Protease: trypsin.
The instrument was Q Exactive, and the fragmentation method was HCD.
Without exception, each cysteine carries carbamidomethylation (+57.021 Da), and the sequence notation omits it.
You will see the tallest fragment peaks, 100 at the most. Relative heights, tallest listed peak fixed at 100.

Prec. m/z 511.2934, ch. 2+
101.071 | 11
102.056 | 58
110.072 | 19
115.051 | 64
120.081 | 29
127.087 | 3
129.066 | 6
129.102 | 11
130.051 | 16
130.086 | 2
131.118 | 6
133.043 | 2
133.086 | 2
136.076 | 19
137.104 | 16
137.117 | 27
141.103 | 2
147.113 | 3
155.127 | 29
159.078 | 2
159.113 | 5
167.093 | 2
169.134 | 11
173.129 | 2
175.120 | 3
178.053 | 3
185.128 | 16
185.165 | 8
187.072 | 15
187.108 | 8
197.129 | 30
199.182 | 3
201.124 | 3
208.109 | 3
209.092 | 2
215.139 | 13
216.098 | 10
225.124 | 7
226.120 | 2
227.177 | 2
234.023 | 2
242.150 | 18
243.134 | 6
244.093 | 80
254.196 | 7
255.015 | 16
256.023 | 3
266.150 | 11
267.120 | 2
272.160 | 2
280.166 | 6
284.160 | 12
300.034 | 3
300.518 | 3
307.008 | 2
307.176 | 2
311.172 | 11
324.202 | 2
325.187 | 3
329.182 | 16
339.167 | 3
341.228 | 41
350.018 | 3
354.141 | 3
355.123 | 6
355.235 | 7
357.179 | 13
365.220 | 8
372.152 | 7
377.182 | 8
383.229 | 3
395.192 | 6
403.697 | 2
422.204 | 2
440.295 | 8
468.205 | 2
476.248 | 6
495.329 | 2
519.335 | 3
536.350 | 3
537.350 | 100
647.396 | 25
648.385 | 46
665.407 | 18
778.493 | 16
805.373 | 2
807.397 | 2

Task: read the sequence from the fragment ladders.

Precursor m/z 511.2934 at 2+ works out to 1020.572 Da neutral mass.

y-ion series, C-terminus onward, starting at 19.018 (water plus a proton):
y1 155.127: +136.109 = K(+8.01)
y2 254.196: +99.069 = V
y3 341.228: +87.032 = S
y4 440.295: +99.067 = V
y5 537.350: +97.055 = P
y6 665.407: +128.057 = Q
y7 778.493: +113.086 = L/I
Spacing between the final y ion and MH+: 243.09 = possibly D + Q, or E + N, or G + W

b series, read from the N-terminus, starting from a proton (1.007):
b? 115.051: +114.044 = perhaps N, or G + G
b? 244.093: +129.042 = E
b? 357.179: +113.086 = L/I

That gives {114.044}ELQPVSVK[Label:13C(6)15N(2)]; these steps do not settle the rest. Each L may be isoleucine.

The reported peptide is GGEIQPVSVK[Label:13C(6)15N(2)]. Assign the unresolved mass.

114.044 = GG (calculated 114.043)
Whole peptide: calculated 1020.570 Da, measured 1020.572.

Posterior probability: 0.99
Ions assigned: 101.071 [imm. Q] | 102.056 [imm. E] | 115.051 [b2] | 137.117 [y1-H2O] | 155.127 [y1] | 159.078 [GE-CO internal] | 159.113 [VS-CO internal] | 169.134 [PV-CO internal] | 187.072 [GE internal] | 187.108 [VS internal] | 197.129 [PV internal] | 215.139 [EI-CO internal] | 216.098 [a3] | 225.124 [EI-H2O internal] | 226.120 [QP internal] | 242.150 [IQ internal] | 243.134 [EI internal] | 244.093 [b3] | 254.196 [y2] | 266.150 [PVS-H2O internal] | 284.160 [PVS internal] | 324.202 [y3-NH3] | 325.187 [QPV internal] | 329.182 [a4] | 339.167 [b4-H2O] | 341.228 [y3] | 357.179 [b4] | 383.229 [PVSV internal] | 440.295 [y4] | 468.205 [b5-NH3] | 519.335 [y5-H2O] | 537.350 [y5] | 647.396 [y6-H2O] | 648.385 [y6-NH3] | 665.407 [y6] | 778.493 [y7]